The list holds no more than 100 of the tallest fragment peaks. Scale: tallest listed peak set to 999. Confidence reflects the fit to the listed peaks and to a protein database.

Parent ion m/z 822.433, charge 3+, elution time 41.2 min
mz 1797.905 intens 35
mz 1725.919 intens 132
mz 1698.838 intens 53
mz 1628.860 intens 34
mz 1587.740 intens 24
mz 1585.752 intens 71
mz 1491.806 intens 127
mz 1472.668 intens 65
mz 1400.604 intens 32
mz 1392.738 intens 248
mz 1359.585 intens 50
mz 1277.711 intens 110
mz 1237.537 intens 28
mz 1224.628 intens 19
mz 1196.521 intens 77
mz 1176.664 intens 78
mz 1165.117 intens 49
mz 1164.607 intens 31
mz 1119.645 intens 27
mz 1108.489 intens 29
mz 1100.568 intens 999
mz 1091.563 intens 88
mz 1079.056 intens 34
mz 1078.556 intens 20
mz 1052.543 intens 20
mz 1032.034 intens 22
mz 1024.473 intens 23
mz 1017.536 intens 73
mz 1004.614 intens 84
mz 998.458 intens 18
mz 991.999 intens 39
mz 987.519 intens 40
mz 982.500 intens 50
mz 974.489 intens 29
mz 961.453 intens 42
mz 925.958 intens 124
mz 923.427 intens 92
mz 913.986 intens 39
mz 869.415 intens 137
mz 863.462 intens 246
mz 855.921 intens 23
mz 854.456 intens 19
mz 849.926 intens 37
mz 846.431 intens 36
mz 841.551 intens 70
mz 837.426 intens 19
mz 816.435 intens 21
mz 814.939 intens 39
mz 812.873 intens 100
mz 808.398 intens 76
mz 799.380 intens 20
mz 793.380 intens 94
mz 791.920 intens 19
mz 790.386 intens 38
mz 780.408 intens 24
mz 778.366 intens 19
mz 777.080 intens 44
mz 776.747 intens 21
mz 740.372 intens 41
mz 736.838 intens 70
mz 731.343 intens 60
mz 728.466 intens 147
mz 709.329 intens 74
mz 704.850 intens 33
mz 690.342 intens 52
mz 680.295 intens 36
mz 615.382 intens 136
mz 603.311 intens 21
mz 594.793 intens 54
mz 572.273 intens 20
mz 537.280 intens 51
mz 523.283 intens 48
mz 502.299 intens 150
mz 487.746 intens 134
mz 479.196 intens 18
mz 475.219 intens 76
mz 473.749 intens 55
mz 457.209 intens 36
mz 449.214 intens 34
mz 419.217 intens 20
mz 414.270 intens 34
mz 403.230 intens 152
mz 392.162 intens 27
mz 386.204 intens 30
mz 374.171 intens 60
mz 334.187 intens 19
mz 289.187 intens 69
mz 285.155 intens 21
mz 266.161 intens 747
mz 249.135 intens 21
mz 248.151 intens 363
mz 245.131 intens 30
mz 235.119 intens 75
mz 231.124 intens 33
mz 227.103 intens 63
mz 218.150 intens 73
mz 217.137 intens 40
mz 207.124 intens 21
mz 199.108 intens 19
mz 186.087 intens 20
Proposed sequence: HKPEFTPHVDTGDYIIIVNAAK
Match probability: 0.99
Chemical formula: C113H173N29O33
Bonds covered: 19 of 21
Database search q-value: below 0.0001
Protein: Large ribosomal subunit protein uL13 (rplM, Q0KED9)
Precursor neutral mass: 2464.277 Da
Residues whose order the peaks leave open: P3-E4, A21-K22
Labelled peaks: 1100.568 = y20++, 266.161 = b2, 248.151 = b2-H2O, 1392.738 = y13, 863.462 = y16++, 403.230 = y4, 502.299 = y5, 728.466 = y7, 869.415 = b15++, 615.382 = y6, 487.746 = b8++, 1725.919 = y16, 1491.806 = y14, 925.958 = b16++, 1277.711 = y12, 812.873 = b14++, 1091.563 = y20-H2O++, 1004.614 = y9, 1176.664 = y11, 475.219 = PEFT internal, 235.119 = PH internal, 709.329 = PEFTPH internal, 218.150 = y2, 841.551 = y8, 289.187 = y3, 227.103 = PE internal, 731.343 = b13++, 374.171 = PEF internal, 594.793 = b10++, 537.280 = b9++, 982.500 = b17++, 1165.117 = y21++ iso1, 777.080 = y21+++ iso1, 740.372 = b6, 987.519 = y18++, 814.939 = y15++, 913.986 = y17++, 1628.860 = y15, 449.214 = PHVD internal, 1164.607 = y21++, 386.204 = y4-NH3, 974.489 = b8, 1119.645 = y10, 1032.034 = b18++, 816.435 = precursor-H2O+++, 285.155 = VNA internal, 207.124 = PH-CO internal, 776.747 = y21+++, 249.135 = b2-NH3, 186.087 = NA internal, 419.217 = b7++, 572.273 = PEFTP internal, 854.456 = y16-H2O++, 837.426 = b7, 199.108 = TP internal, 334.187 = PHV internal

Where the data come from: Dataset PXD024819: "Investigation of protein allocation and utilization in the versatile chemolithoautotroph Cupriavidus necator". This sample is of Cupriavidus necator H16 origin. Conditions of this sample: strain: H16 (DSM 428); genome: GCA_000009285.2; material: whole cells; setting: chemostat steady state; medium: minimal medium, ammonium limitation (fructose carbon source); dilution rate: 0.20 per hour. Digestion of the proteins employed trypsin. The fragmentation method was HCD, and the measurements were made on Q Exactive HF.